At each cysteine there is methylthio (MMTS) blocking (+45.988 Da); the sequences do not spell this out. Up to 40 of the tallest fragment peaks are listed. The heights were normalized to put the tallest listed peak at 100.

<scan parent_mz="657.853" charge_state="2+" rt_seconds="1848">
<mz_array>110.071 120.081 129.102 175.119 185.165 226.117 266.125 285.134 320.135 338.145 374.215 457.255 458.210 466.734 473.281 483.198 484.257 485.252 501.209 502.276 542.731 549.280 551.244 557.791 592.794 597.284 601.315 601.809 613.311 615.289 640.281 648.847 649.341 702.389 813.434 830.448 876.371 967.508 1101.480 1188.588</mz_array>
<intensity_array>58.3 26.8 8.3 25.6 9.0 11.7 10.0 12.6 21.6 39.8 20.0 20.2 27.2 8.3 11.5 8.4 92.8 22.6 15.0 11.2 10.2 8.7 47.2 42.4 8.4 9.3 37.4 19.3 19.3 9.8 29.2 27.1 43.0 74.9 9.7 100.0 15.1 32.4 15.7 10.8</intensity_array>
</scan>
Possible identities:
- LSFHQTQVAQR (0.99)
Explained intensity: 64% | Backbone bonds with an ion: 7 of 10 | Protein match: FAST kinase domain-containing protein 4 (Tbrg4, Q5M9G9) | Location: 303-313 | Protein's organism: Rattus norvegicus | Observed mass: 1313.691 Da
Peak assignments:
m/z 110.071: imm H
m/z 120.081: imm F
m/z 175.119: y1
m/z 266.125: HQ internal
m/z 285.134: FH internal
m/z 374.215: y3
m/z 457.255: a4
m/z 473.281: y4
m/z 484.257: y8^2
m/z 485.252: b4
m/z 549.280: y9-NH3^2
m/z 557.791: y9^2
m/z 592.794: y10-NH3^2
m/z 613.311: b5
m/z 648.847: precursor-H2O^2
m/z 649.341: precursor-NH3^2
m/z 702.389: y6
m/z 830.448: y7
m/z 967.508: y8

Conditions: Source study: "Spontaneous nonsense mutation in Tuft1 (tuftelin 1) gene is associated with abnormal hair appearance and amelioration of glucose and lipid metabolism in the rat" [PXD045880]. The origin of the sample is Rattus norvegicus. Sample conditions: strain: BXH6 recombinant inbred; material: liver; genotype: Tuft1 nonsense mutant. The digesting enzyme was trypsin. Tandem mass spectra were obtained on Orbitrap Exploris 480 by means of HCD fragmentation.